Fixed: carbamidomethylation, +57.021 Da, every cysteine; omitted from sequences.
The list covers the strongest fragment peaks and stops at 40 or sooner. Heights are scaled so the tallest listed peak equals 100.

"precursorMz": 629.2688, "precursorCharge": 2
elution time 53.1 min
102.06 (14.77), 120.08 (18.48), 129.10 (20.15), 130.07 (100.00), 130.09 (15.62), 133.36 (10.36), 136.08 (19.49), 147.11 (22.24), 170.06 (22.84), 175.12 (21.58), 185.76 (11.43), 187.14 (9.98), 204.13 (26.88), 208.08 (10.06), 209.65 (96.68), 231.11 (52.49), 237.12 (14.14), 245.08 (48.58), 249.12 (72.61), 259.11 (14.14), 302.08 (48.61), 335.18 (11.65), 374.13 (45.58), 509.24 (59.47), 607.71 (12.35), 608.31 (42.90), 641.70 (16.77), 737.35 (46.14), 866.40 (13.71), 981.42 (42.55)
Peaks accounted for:
147.11: y1
204.13: y2
335.18: y3
509.24: y5
608.31: y6
737.35: y7
866.40: y8
981.42: y9
129.10: y1-18
130.09: y1-17
259.11: b2-18
102.06: a1
249.12: a2
245.08: DE internal
120.08: Imm-F
Proposed sequence: EFDEEVSSMGK (prob. 0.99)
Formula: C52H80N12O22S
Error: -0.0 ppm
Intensity explained: 49%
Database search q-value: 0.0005
Measured neutral mass: 1256.523 Da
Residues whose order the peaks leave open: E1-F2

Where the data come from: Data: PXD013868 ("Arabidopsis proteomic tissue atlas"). The analysed material came from Arabidopsis thaliana. The sample: strain: Columbia-0; genotype: wild type. Proteolysis was carried out with trypsin. Fragment spectra were generated by HCD and measured on Q Exactive HF.